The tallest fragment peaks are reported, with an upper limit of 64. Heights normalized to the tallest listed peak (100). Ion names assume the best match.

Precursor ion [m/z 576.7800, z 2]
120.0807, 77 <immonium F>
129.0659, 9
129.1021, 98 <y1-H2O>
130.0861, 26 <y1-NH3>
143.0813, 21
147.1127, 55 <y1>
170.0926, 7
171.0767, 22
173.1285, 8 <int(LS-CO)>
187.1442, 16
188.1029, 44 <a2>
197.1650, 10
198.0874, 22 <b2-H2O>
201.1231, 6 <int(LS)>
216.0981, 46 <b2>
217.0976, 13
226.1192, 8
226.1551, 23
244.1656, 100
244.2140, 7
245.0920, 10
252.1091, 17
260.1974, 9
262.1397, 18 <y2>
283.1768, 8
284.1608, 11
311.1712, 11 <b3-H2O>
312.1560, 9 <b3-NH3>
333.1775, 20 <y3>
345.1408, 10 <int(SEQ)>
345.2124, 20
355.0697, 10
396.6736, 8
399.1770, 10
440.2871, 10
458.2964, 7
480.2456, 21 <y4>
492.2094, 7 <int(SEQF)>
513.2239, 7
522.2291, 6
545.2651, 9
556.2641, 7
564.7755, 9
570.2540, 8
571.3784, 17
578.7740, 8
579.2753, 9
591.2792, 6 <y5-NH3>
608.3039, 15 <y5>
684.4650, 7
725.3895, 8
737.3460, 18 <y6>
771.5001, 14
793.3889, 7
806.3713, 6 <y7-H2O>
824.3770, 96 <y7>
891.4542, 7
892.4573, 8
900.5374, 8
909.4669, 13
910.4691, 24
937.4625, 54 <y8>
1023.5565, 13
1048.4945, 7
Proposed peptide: NTLSEQFADK
P(correct): 99%
Formula: C49H77N13O19; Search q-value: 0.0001; Protein match: Heat shock protein 70, putative (EHI_052860, C4M3S5); Protein positions: 554-563; Species: Entamoeba histolytica; Measured neutral mass: 1151.545 Da
Likely co-fragmented peptide: FNHNGKEESILLTPK (3+, m/z 576.31): 244.1656 is y2 | 345.2124 is y3 | 399.1770 is b3 | 458.2964 is y4 | 513.2239 is b4 | 571.3784 is y5 | 684.4650 is y6 | 771.5001 is y7 | 900.5374 is y8

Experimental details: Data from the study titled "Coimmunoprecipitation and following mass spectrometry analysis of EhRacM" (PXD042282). Species sampled: Entamoeba histolytica HM-1:IMSS. Sample details: strain: HM-1:IMSS; material: trophozoites; genotype: empty vector (pEhEx-HA mock); treatment: DSP crosslinking; medium: BIS medium; extract: anti-HA co-immunoprecipitation eluate. Enzyme: trypsin. Acquired on Orbitrap Fusion Lumos.